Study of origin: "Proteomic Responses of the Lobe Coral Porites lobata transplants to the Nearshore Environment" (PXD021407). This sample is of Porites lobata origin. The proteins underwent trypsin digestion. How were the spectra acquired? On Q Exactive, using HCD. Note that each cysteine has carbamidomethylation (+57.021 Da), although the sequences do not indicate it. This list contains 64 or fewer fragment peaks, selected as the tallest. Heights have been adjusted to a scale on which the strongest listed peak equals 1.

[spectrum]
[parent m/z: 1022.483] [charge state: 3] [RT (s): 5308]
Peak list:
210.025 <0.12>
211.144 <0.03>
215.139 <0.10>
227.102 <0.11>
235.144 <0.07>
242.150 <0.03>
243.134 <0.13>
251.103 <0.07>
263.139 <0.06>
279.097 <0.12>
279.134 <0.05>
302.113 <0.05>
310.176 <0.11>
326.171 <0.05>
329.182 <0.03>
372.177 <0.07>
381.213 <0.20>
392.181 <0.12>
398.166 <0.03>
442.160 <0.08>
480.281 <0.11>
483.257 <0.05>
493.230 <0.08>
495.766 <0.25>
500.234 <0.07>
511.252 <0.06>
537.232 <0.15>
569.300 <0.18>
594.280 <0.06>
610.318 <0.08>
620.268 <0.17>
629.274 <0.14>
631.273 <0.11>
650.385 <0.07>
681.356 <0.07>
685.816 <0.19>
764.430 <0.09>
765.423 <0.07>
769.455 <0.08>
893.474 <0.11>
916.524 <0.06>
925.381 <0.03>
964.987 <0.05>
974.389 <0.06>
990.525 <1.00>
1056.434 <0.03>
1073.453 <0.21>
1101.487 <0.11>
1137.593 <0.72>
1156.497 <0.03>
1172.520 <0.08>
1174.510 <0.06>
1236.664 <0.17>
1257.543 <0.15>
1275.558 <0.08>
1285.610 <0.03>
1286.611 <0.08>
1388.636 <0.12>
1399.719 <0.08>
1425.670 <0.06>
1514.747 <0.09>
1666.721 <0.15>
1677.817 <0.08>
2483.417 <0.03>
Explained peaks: [(310.176, "y_2"), (381.213, "y_3"), (480.281, "y_4"), (650.385, "y_6"), (764.430, "y_7"), (893.474, "y_8"), (990.525, "y_9"), (495.766, "y_9++"), (1137.593, "y_10"), (569.300, "y_10++"), (1236.664, "y_11"), (1399.719, "y_12"), (1514.747, "y_13"), (1677.817, "y_14"), (243.134, "b_2"), (372.177, "b_3"), (500.234, "b_4"), (631.273, "b_5"), (974.389, "b_9"), (1073.453, "b_10"), (1174.510, "b_11"), (1275.558, "b_12"), (1388.636, "b_13"), (1666.721, "b_15"), (610.318, "y_11-NH3++"), (1056.434, "b_10-NH3"), (1156.497, "b_11-H2O"), (1257.543, "b_12-H2O"), (215.139, "a_2"), (227.102, "int PE"), (235.144, "int YV-CO"), (251.103, "int YD-CO"), (263.139, "int YV"), (279.097, "int YD"), (392.181, "int LYD"), (398.166, "int PENG"), (442.160, "int YDY"), (493.230, "int TLYD"), (511.252, "int PENGL")]
Best hit: LEEQMGGDNVTTLYDYVFPENGLVAYK (0.99)
Calculated mass: 3064.4376 Da
Explained intensity: 75%
Cleavages seen: 20 of 26
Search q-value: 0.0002
Precursor neutral mass: 3064.427 Da
Order not shown by the fragments: L1-E2, G6-N9, G22-L23, Y26-K27